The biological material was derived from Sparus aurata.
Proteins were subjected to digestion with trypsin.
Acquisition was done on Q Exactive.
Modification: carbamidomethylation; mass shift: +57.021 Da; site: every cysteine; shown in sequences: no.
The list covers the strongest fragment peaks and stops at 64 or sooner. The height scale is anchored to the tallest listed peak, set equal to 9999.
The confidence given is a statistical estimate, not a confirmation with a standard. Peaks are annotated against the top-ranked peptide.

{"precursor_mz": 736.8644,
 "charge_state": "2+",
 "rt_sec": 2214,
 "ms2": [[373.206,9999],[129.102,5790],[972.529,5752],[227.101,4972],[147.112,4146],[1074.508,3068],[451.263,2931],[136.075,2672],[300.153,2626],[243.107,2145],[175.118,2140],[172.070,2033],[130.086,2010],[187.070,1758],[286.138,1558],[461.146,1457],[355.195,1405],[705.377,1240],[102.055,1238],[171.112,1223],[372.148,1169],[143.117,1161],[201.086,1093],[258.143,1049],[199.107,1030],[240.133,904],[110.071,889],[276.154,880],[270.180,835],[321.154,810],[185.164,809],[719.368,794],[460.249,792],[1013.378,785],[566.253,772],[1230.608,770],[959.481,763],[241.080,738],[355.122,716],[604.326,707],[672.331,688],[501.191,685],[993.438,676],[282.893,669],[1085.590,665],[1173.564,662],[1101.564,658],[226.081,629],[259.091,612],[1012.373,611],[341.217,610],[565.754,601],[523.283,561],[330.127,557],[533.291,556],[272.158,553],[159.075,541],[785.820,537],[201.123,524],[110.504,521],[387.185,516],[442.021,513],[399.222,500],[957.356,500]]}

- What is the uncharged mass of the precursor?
  Using (m/z − 1.00728) × 2, the mass is 1471.714 Da.

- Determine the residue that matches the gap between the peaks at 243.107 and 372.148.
  The interval measures 129.041 and matches glutamate (E), residue mass 129.043.

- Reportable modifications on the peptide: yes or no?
  The answer is no.

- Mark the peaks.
  * 147.112 = y1 +K
* 276.154 = y2 +E
* 533.291 = y5 +TVG
* 604.326 = y6 +A
* 705.377 = y7 +T
* 972.529 = y10 +PAV
* 1101.564 = y11 +E
* 1230.608 = y12 +E
* 172.070 = b2 +NG
* 243.107 = b3 +A
* 372.148 = b4 +E
* 501.191 = b5 +E
* 129.102 = y1-H2O
* 130.086 = y1-NH3
* 258.143 = y2-H2O
* 226.081 = b3-NH3
* 355.122 = b4-NH3
* 272.158 = internal AVT
* 286.138 = internal VGE
* 330.127 = internal AEE
* 373.206 = internal VTAT
* 387.185 = internal TVGE
* 102.055 = immonium E

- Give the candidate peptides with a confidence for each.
  NGAEEPAVTATVGEK
Confidence: firm

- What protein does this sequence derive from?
  tRNA (guanine(26)-N(2))-dimethyltransferase (TRMT1, A0A671TKZ8), residues 171 to 185.

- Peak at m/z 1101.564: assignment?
  m/z 1101.564 represents y11, namely the last 11 residues (EPAVTATVGEK), charge 1+.